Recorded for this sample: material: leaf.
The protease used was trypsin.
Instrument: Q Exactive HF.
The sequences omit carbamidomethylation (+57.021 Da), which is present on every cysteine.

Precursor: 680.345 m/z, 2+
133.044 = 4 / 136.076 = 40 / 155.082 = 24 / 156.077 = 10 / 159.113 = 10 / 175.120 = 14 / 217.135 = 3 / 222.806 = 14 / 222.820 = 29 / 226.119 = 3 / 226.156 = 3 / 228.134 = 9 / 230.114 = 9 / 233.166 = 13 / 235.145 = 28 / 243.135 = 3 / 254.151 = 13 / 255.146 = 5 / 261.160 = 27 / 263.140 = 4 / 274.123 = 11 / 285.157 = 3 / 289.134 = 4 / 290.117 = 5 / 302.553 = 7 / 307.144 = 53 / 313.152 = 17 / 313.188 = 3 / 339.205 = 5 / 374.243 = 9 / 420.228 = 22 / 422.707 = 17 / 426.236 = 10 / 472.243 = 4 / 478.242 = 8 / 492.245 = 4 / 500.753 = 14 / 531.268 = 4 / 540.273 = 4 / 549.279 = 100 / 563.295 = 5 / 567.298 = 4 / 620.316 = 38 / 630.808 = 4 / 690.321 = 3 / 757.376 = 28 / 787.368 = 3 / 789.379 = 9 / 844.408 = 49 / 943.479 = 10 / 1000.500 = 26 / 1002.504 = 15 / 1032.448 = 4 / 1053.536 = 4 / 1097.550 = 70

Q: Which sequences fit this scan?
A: VYPGVSHGWTTR
Conf.: 99%

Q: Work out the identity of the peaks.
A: {"549.279": "y(10) 2+", "1097.550": "y(10)", "844.408": "y(7)", "136.076": "Y immonium", "620.316": "y(5)", "757.376": "y(6)", "235.145": "a(2)", "1000.500": "y(9)", "155.082": "int. PG", "422.707": "y(7) 2+", "500.753": "y(9) 2+", "175.120": "y(1)", "254.151": "int. PGV", "943.479": "y(8)", "478.242": "int. PGVSH", "563.295": "y(4)", "540.273": "y(10)-H2O 2+", "263.140": "b(2)", "630.808": "y(11) 2+", "492.245": "b(9) 2+", "472.243": "y(8) 2+"}

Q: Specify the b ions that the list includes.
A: b2 and b9.